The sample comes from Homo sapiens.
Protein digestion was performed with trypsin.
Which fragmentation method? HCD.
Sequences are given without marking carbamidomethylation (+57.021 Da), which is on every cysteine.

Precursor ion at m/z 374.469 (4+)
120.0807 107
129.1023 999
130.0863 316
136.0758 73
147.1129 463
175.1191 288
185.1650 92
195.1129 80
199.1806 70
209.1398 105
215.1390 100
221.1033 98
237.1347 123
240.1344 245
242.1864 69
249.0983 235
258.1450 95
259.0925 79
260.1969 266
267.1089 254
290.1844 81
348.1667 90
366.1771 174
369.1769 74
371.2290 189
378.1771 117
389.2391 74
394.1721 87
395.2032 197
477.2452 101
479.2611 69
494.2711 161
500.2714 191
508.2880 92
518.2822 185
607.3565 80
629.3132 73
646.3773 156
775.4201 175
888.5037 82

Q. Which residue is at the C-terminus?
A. K, that is, lysine.

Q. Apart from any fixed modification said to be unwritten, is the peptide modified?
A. None.

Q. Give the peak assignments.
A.
| m/z | ion |
|---|---|
| 147.1129 | y1 +K |
| 260.1969 | y2 +L |
| 389.2391 | y3 +E |
| 518.2822 | y4 +E |
| 646.3773 | y5 +K |
| 775.4201 | y6 +E |
| 888.5037 | y7 +I |
| 242.1864 | b2 +LK |
| 371.2290 | b3 +E |
| 508.2880 | b4 +H |
| 607.3565 | b5 +V |
| 129.1023 | y1-18 |
| 130.0863 | y1-17 |
| 500.2714 | y4-18 |
| 348.1667 | internal EHV-18 |
| 366.1771 | internal EHV |
| 395.2032 | internal KEH |
| 479.2611 | internal EHVI |
| 494.2711 | internal KEHV |

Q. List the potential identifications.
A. LKEHVIEKEELK (near certain)

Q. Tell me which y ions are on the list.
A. y1, y2, y3, y4, y5, y6 and y7.